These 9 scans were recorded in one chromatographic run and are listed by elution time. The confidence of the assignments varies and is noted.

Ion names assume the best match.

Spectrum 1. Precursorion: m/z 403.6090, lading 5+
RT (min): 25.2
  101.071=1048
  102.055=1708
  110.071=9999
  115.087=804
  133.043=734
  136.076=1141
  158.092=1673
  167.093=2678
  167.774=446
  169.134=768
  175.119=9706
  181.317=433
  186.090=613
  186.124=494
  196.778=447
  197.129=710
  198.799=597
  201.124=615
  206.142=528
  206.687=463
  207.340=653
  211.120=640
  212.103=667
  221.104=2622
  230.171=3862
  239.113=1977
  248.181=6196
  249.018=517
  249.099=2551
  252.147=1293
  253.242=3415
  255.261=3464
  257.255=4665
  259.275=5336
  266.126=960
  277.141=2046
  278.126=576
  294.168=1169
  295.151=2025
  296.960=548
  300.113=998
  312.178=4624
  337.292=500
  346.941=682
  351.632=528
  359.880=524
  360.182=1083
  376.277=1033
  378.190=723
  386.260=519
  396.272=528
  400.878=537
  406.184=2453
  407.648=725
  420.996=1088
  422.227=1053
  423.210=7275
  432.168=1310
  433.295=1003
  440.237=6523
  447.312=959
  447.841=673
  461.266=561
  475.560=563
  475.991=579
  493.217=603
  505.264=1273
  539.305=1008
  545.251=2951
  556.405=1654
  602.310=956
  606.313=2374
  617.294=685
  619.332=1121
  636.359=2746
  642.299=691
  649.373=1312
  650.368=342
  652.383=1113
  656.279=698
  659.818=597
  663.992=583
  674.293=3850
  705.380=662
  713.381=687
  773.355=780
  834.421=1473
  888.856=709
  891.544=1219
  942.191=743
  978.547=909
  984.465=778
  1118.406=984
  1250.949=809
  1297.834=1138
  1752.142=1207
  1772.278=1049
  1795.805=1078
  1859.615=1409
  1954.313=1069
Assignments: 175.119 (y1), 312.178 (y2), 440.237 (y3), 539.305 (y4), 636.359 (y5), 239.113 (b2), 606.313 (b5), 705.380 (b6), 834.421 (b7), 158.092 (y1-NH3), 294.168 (y2-H2O), 295.151 (y2-NH3), 422.227 (y3-H2O), 423.210 (y3-NH3), 619.332 (y5-NH3), 221.104 (b2-H2O), 378.190 (b3-NH3), 211.120 (a2), 432.168 (internal C[+57.0215]RD), 505.264 (internal HRPN), 545.251 (internal LC[+57.0215]RD), 101.071 (Imm-Q), 102.055 (Imm-E), 110.071 (Imm-H), 133.043 (Imm-C(cam))
Peptide matches:
* THRPNVELC[+57.0215]RDPVQHR, secure, 99%

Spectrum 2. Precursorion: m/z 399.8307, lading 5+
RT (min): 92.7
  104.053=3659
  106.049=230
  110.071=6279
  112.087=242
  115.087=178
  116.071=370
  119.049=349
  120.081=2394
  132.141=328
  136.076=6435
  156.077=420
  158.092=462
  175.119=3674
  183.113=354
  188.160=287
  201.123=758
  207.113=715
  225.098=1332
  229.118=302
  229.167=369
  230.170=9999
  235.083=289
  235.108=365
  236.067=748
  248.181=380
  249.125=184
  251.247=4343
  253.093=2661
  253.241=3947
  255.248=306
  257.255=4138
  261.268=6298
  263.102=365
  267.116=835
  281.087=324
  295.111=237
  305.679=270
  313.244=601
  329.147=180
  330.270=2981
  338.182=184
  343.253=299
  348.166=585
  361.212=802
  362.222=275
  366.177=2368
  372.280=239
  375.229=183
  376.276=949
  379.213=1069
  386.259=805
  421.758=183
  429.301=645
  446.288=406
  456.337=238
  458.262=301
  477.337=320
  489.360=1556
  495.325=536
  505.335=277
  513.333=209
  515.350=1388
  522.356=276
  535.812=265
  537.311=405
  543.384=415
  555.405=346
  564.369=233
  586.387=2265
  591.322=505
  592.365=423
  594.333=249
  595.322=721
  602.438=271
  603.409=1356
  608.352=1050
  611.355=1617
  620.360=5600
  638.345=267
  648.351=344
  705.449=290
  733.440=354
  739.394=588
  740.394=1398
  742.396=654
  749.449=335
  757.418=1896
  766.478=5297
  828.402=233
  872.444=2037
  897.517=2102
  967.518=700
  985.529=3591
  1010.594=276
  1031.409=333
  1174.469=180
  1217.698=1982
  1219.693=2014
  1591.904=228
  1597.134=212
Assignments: 175.119 (y1), 603.409 (y3), 766.478 (y4), 897.517 (y5), 1010.594 (y6), 229.118 (b2), 366.177 (b3), 362.222 (b4++), 985.529 (b6), 158.092 (y1-NH3), 515.350 (y2-NH3), 586.387 (y3-NH3), 749.449 (y4-NH3), 375.229 (y4-NH3++), 348.166 (b3-H2O), 967.518 (b6-H2O), 201.123 (a2), 338.182 (a3), 592.365 (internal YAK[+229.1629]), 620.360 (internal K[+229.1629]FD), 733.440 (internal K[+229.1629]FDL), 757.418 (internal DHK[+229.1629]F), 104.053 (Imm-M), 110.071 (Imm-H), 112.087 (Imm-R-NH3), 120.081 (Imm-F), 136.076 (Imm-Y), 230.170 (tag ion)
Peptide matches:
* LDHK[+229.1629]FDLMYAK[+229.1629]R, secure, 99%

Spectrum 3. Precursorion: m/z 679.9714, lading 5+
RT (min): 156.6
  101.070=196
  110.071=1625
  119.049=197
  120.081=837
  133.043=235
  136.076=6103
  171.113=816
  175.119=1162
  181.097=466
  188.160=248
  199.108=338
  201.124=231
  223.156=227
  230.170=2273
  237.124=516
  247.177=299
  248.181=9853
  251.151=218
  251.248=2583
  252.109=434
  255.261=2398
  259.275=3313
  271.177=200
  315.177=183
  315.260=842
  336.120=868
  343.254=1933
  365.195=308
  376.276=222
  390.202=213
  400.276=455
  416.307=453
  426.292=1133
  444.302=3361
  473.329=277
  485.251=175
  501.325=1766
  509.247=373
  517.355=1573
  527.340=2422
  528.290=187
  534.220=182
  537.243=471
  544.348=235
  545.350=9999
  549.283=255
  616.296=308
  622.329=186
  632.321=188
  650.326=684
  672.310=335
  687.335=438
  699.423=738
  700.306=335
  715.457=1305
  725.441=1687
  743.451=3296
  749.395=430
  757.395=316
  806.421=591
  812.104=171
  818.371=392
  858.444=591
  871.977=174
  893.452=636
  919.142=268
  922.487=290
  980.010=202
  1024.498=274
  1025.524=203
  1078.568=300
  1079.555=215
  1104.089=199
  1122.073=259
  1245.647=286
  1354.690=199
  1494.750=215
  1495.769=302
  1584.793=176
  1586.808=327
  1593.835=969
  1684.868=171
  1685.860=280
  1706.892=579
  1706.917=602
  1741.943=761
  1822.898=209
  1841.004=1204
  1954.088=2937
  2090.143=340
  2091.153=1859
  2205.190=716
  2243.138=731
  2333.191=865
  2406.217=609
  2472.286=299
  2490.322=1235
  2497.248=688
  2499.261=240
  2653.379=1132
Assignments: 175.119 (y1), 549.283 (y4), 650.326 (y5), 749.395 (y6), 806.421 (y7), 893.452 (y8), 1024.498 (y9), 343.254 (b1), 271.177 (y2-NH3), 632.321 (y5-H2O), 1494.750 (y14-NH3), 315.260 (a1), 110.071 (Imm-H), 133.043 (Imm-C(cam)), 136.076 (Imm-Y), 230.170 (tag ion)
Peptide matches:
* [+229.1629]-LK[+229.1629]LSTPSYGDLNHLVSSTMSGVTTC[+57.0215]LR, probable, 90%

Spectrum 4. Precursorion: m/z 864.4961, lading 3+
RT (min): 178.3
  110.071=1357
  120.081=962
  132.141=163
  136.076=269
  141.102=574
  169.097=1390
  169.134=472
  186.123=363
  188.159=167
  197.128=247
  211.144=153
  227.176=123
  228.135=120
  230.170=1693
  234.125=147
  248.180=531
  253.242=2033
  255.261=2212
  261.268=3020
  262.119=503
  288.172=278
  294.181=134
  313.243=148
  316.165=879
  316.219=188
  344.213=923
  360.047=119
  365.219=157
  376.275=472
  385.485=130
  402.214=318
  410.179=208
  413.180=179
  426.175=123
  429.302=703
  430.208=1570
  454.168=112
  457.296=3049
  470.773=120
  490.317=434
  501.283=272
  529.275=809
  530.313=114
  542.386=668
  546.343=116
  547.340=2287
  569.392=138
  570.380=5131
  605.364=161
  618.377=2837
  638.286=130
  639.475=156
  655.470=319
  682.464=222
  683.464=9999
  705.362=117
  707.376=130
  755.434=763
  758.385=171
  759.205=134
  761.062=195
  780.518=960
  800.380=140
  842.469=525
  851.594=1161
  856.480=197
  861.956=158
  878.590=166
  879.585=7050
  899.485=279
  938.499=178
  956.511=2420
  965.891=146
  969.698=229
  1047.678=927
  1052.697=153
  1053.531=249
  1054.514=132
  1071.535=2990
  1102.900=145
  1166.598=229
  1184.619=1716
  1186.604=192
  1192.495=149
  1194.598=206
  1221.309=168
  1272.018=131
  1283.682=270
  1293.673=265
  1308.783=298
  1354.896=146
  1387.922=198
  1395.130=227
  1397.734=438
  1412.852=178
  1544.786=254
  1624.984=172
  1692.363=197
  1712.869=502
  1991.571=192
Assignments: 376.275 (y1), 490.317 (y2), 547.340 (y3), 618.377 (y4), 755.434 (y5), 842.469 (y6), 899.485 (y7), 956.511 (y8), 1071.535 (y9), 1184.619 (y10), 1283.682 (y11), 1397.734 (y12), 1544.786 (y13), 344.213 (b1), 457.296 (b2), 570.380 (b3), 683.464 (b4), 780.518 (b5), 879.585 (b6), 1047.678 (b8), 1308.783 (b10), 530.313 (y3-NH3), 938.499 (y8-H2O), 1053.531 (y9-H2O), 1054.514 (y9-NH3), 316.219 (a1), 429.302 (a2), 542.386 (a3), 655.470 (a4), 851.594 (a6), 141.102 (internal PA-CO), 169.097 (internal PA), 169.134 (internal PV-CO), 197.128 (internal PV), 211.144 (internal LP), 227.176 (internal LI), 234.125 (internal FN-CO), 262.119 (internal FN), 294.181 (internal PVP), 316.165 (internal PAF), 365.219 (internal PVPA), 430.208 (internal PAFN), 529.275 (internal PAFNV), 110.071 (Imm-H), 120.081 (Imm-F), 230.170 (tag ion)
Peptide matches:
* [+229.1629]-NLILPVPAFNVIN[+0.9840]GGSHAGNK[+229.1629], secure, 99%

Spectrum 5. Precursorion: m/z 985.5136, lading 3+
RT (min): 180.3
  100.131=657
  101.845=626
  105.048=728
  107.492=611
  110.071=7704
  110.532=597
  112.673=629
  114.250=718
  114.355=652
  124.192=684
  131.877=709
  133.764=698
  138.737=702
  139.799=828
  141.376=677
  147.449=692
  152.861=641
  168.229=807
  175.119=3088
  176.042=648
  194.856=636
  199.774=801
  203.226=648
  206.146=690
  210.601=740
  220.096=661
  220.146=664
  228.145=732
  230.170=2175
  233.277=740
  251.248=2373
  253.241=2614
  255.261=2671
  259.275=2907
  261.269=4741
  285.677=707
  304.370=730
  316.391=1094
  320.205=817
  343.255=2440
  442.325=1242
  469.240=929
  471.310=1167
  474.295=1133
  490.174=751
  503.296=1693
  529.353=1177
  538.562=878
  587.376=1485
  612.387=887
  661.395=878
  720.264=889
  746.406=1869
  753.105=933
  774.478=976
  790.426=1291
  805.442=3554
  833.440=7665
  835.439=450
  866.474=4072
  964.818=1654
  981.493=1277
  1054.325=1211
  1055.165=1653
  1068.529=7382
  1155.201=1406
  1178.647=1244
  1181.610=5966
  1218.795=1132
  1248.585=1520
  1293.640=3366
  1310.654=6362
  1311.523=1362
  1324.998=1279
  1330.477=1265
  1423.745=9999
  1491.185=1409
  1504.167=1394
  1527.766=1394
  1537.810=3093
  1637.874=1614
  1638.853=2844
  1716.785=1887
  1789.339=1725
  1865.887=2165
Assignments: 175.119 (y1), 503.296 (y4), 866.474 (y7), 981.493 (y8), 1068.529 (y9), 1181.610 (y10), 1310.654 (y11), 1423.745 (y12), 1637.874 (y14), 343.255 (b1), 442.325 (b2), 529.353 (b3), 746.406 (b5), 833.440 (b6), 1293.640 (y11-NH3), 805.442 (a6), 110.071 (Imm-H), 230.170 (tag ion)
Peptide matches:
* [+229.1629]-LVSC[+57.0215]GSHSGTTTLLELSDSLYSLQR picked at isotope +1, secure, 99%

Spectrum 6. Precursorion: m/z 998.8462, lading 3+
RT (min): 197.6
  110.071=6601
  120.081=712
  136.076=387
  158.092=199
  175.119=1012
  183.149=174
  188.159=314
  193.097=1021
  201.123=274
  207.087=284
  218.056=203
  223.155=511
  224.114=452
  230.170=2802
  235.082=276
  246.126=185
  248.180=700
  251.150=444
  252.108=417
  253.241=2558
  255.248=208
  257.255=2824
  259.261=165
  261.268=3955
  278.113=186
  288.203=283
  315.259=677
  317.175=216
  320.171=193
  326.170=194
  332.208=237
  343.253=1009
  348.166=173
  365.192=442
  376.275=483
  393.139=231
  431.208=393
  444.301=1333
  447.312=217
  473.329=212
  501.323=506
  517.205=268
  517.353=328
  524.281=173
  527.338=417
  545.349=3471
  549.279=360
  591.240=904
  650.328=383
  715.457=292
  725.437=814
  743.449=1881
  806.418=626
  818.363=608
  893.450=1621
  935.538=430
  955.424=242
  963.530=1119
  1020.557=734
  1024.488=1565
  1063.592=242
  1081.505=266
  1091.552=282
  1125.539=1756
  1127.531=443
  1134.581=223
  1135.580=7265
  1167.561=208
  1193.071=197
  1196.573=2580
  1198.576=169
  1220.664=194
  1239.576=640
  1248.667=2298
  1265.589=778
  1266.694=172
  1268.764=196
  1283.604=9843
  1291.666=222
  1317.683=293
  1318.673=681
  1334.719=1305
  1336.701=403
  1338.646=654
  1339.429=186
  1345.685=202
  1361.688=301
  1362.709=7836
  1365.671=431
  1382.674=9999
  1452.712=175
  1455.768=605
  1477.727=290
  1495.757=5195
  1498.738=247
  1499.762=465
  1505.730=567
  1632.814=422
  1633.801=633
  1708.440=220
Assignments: 175.119 (y1), 288.203 (y2), 549.279 (y4), 650.328 (y5), 806.418 (y7), 893.450 (y8), 1024.488 (y9), 1125.539 (y10), 1196.573 (y11), 1283.604 (y12), 1382.674 (y13), 1495.757 (y14), 1632.814 (y15), 343.253 (b1), 444.301 (b2), 545.349 (b3), 743.449 (b5), 963.530 (b7), 1135.580 (b8), 1248.667 (b9), 1362.709 (b10), 1499.762 (b11), 158.092 (y1-NH3), 431.208 (y3-NH3), 1265.589 (y12-H2O), 527.338 (b3-H2O), 725.437 (b5-H2O), 1345.685 (b10-NH3), 315.259 (a1), 517.353 (a3), 715.457 (a5), 935.538 (a7), 1220.664 (a9), 1334.719 (a10), 201.123 (internal VT), 223.155 (internal HL-CO), 224.114 (internal NH-CO), 251.150 (internal HL), 252.108 (internal NH), 365.192 (internal LNH), 393.139 (internal YGD[+57.0215]), 591.240 (internal PTYGD[+57.0215]), 110.071 (Imm-H), 136.076 (Imm-Y), 230.170 (tag ion)
Peptide matches:
* [+229.1629]-LTTPTYGD[+57.0215]LNHLVSATMSGVTTC[+57.0215]LR, uncertain, 55%

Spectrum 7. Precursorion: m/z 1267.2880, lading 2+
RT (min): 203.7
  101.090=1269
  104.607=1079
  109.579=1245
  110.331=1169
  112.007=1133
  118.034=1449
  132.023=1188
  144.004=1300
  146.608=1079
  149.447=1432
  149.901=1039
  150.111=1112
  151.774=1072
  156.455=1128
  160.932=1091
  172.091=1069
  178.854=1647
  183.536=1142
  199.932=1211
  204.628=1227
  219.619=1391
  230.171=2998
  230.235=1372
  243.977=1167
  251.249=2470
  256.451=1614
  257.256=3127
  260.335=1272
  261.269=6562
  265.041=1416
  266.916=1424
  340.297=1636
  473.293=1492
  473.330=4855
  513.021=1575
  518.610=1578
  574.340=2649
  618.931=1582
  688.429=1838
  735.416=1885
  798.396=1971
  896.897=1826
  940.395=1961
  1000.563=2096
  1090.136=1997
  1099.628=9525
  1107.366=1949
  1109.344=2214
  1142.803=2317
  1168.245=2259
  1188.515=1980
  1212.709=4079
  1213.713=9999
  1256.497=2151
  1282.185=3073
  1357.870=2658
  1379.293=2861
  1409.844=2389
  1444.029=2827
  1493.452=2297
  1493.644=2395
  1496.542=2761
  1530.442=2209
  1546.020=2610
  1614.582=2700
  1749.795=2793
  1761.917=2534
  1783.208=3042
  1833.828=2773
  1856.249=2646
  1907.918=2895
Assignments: 473.330 (y2), 473.293 (b3), 574.340 (b4), 1000.563 (b9), 1099.628 (b10), 1212.709 (b11), 230.171 (tag ion)
Peptide matches:
* [+229.1629]-SGVTIAQGGVLPNIQAVLLPK[+229.1629], uncertain, 55%

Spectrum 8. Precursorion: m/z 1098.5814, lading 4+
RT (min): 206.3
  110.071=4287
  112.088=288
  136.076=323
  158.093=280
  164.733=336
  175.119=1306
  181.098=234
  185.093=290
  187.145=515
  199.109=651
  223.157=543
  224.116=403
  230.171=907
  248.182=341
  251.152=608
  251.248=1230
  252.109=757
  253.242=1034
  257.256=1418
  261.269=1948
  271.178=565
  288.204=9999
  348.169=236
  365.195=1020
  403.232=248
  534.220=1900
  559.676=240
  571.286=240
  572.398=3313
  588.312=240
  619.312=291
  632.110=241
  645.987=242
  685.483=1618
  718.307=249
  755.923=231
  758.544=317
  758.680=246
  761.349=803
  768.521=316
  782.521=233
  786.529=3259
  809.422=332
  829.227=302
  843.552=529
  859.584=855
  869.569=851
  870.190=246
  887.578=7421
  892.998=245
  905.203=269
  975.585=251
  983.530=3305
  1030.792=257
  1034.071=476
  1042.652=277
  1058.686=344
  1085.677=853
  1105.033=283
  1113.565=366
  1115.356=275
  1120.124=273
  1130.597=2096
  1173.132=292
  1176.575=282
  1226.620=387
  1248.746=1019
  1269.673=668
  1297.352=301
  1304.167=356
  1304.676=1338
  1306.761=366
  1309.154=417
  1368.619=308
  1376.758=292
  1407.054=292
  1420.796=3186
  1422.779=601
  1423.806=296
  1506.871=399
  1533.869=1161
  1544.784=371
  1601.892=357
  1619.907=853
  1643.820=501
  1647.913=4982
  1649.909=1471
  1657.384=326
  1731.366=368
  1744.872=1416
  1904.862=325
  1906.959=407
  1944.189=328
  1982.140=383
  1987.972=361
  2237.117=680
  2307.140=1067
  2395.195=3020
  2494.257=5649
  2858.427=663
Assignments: 175.119 (y1), 288.204 (y2), 403.232 (y3), 588.312 (y5), 983.530 (y9), 1130.597 (y10), 2237.117 (y20), 2395.195 (y22), 2494.257 (y23), 1304.167 (y24++), 2858.427 (y26), 572.398 (b3), 685.483 (b4), 786.529 (b5), 887.578 (b6), 1085.677 (b8), 1248.746 (b9), 1420.796 (b11), 1533.869 (b12), 1647.913 (b13), 892.998 (b14++), 158.093 (y1-NH3), 271.178 (y2-NH3), 571.286 (y5-NH3), 1113.565 (y10-NH3), 1269.673 (y11-NH3), 1643.820 (y14-NH3), 1744.872 (y15-NH3), 768.521 (b5-H2O), 869.569 (b6-H2O), 1034.071 (b17-NH3++), 1120.124 (b19-NH3++), 187.145 (a2), 859.584 (a6), 181.098 (internal TP-H2O), 199.109 (internal TP), 223.157 (internal HL-CO), 224.116 (internal NH-CO), 251.152 (internal HL), 252.109 (internal NH), 365.195 (internal LNH), 534.220 (internal PTYGD), 110.071 (Imm-H), 112.088 (Imm-R-NH3), 136.076 (Imm-Y), 230.171 (tag ion)
Peptide matches:
* TLK[+229.1629]LTTPTYGDLNHLVSATMSGVTTC[+57.0215]LRFPGQLNADLR, secure, 99%

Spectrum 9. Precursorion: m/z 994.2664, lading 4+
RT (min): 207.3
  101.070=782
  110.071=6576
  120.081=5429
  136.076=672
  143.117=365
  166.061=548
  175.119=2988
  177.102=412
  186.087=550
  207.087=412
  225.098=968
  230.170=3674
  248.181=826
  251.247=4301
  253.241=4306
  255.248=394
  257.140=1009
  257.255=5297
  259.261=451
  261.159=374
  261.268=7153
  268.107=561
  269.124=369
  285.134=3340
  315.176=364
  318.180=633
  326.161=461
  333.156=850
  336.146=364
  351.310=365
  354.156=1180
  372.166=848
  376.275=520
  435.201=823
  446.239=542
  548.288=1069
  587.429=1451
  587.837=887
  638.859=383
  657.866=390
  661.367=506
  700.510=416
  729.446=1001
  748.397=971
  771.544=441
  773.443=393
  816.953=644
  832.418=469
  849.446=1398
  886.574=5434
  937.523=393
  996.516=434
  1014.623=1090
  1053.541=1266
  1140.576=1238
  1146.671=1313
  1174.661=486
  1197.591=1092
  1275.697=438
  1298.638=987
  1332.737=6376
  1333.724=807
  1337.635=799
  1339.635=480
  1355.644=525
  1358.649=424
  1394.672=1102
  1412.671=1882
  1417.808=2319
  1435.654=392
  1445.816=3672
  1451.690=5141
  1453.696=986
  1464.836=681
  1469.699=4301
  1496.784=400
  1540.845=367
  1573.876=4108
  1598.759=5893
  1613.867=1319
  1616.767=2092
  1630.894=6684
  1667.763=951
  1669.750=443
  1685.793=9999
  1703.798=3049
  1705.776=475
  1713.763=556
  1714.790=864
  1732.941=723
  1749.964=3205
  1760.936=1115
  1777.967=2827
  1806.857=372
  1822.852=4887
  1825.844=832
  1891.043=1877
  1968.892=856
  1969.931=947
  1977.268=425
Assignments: 175.119 (y1), 435.201 (y3), 548.288 (y4), 661.367 (y5), 748.397 (y6), 849.446 (y7), 1822.852 (y18), 1969.931 (y19), 587.429 (b1), 700.510 (b2), 771.544 (b3), 886.574 (b4), 1014.623 (b5), 1174.661 (b6), 587.837 (b6++), 1275.697 (b7), 1332.737 (b8), 1445.816 (b9), 1573.876 (b10), 1630.894 (b11), 1777.967 (b12), 1891.043 (b13), 832.418 (y7-NH3), 657.866 (b8-H2O++), 1613.867 (b11-NH3), 1760.936 (b12-NH3), 937.523 (b13-NH3++), 1146.671 (a6), 1749.964 (a12), 318.180 (internal GFL), 333.156 (internal QGF), 446.239 (internal LQGF), 101.070 (Imm-Q), 110.071 (Imm-H), 120.081 (Imm-F), 230.170 (tag ion)
Peptide matches:
* [+229.1629]-K[+229.1629]LADQC[+57.0215]TGLQGFLIFH[+15.9949]SFGGGTGSGLTSLLMER picked at isotope +1, probable, 85%
* [+229.1629]-K[+229.1629]LADQC[+57.0215]TGLQGFLIFHSFGGGTGSGLTSLLM[+15.9949]ER picked at isotope +1, outside chance, 5%

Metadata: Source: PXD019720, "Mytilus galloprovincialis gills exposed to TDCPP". The biological material was derived from Mytilus galloprovincialis. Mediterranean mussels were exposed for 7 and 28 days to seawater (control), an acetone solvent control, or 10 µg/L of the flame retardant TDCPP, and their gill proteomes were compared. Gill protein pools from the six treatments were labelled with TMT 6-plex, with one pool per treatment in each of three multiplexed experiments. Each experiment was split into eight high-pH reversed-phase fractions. The sample: run type: fraction series; material: gills; mixed conditions: control, solvent control (acetone) and TDCPP 10 µg/L at 7 and 28 days; extract: high pH reversed-phase peptide fraction; fraction: fraction 8. enzyme=trypsin. Run on LTQ Orbitrap Elite.